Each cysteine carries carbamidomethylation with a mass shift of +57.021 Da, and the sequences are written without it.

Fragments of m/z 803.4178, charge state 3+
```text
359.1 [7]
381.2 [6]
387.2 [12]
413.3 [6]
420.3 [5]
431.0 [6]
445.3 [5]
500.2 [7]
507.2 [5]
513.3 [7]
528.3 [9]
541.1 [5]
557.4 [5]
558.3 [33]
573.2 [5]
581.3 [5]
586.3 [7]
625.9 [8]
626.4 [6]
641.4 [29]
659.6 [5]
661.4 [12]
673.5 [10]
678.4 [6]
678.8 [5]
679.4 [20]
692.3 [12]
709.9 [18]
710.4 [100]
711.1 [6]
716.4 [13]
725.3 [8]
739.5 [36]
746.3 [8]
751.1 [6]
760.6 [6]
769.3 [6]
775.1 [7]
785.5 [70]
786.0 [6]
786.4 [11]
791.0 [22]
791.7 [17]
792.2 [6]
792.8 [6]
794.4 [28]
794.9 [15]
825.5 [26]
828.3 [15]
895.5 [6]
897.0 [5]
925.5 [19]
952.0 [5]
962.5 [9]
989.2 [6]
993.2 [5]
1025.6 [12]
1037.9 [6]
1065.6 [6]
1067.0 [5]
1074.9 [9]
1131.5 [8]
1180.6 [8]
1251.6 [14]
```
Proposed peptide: NGGSDKGPDGNRIDSIPIANGIIK - 0.90
Monoisotopic mass: 2407.2455 Da
Error: -5.8 ppm
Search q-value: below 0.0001
Taxon: Prymnesium parvum
Neutral mass: 2407.232 Da
Order not fixed by the main ion series: N1-D5, P8-D9, G10-N11, R12-D14, S15-I16, P17-G21
Assigned peaks:
* 825.5 = y8
* 1025.6 = y10
* 513.3 = y10++
* 791.0 = y15++
* 897.0 = y17++
* 925.5 = y18++
* 431.0 = b5
* 828.3 = b9
* 500.2 = b11++
* 692.3 = b14++
* 679.4 = b21+++
* 1074.9 = b22++
* 1131.5 = b23++
* 710.4 = y7-H2O
* 541.1 = b6-H2O
* 625.9 = b13-H2O++

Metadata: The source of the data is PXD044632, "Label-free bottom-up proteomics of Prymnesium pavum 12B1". Taxonomy: Prymnesium parvum. Lyophilized cells lysed in urea/SDS buffer, sonicated, reduced (DTT), alkylated (IAA), trypsin digested; nanoLC C18 (150 mm) 183-min gradient, Orbitrap Fusion positive mode, data-dependent HCD with ion-trap MS2. Sample details: strain: 12B1; material: lyophilized cell pellet; extract: tryptic peptides (urea/SDS lysate). Digestion was done with trypsin. The peptide ions were fragmented by CID; the mass spectrometer was Orbitrap Fusion. Fragment tolerance: 0.5 m/z.